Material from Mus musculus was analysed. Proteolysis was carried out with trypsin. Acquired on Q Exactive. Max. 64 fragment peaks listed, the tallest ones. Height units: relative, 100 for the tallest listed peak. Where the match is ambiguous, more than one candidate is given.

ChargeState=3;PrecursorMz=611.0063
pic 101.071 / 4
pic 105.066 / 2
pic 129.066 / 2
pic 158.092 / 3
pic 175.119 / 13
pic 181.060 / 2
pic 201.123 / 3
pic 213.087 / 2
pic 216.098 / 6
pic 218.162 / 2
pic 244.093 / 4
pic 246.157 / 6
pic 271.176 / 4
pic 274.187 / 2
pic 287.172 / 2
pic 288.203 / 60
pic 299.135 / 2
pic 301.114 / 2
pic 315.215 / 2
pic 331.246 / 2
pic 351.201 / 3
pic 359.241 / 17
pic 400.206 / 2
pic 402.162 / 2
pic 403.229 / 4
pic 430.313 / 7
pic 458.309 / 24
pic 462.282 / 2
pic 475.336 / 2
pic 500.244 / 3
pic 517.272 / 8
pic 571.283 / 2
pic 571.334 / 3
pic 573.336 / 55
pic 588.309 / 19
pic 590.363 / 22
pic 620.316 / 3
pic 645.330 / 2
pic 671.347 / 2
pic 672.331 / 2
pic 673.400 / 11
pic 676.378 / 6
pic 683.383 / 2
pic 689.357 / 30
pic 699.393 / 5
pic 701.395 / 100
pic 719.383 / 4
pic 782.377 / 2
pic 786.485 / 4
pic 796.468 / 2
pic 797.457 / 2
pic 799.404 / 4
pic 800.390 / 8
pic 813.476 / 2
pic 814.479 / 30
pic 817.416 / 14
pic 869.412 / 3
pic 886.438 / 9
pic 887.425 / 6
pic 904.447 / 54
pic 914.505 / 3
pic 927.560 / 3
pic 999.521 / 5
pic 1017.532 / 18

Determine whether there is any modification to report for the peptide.
Yes, it is modified: an iTRAQ 4-plex tag on the N-terminus.

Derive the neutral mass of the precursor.
1829.997 Da, which is the difference m/z − 1.00728 multiplied by 3.

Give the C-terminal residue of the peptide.
The residue is arginine (R).

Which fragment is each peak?
175.119 → y1 +R
288.203 → y2 +L
403.229 → y3 +D
517.272 → y4 +N
588.309 → y5 +A
689.357 → y6 +T
817.416 → y7 +Q
904.447 → y8 +S
1017.532 → y9 +L
246.157 → b1 +[iTRAQ4plex]-T
359.241 → b2 +L
458.309 → b3 +V
573.336 → b4 +D
701.395 → b5 +Q
814.479 → b6 +I
927.560 → b7 +L
158.092 → y1-NH3
271.176 → y2-NH3
500.244 → y4-NH3
571.283 → y5-NH3
671.347 → y6-H2O
672.331 → y6-NH3
799.404 → y7-H2O
800.390 → y7-NH3
400.206 → y7-H2O^2+
886.438 → y8-H2O
887.425 → y8-NH3
999.521 → y9-H2O
683.383 → b5-H2O
796.468 → b6-H2O
797.457 → b6-NH3
218.162 → a1
331.246 → a2
430.313 → a3
673.400 → a5
786.485 → a6
201.123 → int LS
216.098 → int SQ
244.093 → int DQ
301.114 → int AND
402.162 → int TAND
101.071 → Imm-Q

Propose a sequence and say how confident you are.
1. [iTRAQ4plex]-TLVDQILSQTANDLR - confident, 99%

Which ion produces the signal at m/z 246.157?
m/z 246.157 represents b1, namely the first residue (T), charge 1+.

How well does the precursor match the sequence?
+0.1 ppm, based on a calculated m/z of 611.0062.

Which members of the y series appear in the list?
y1, y2, y3, y4, y5, y6, y7, y8 and y9.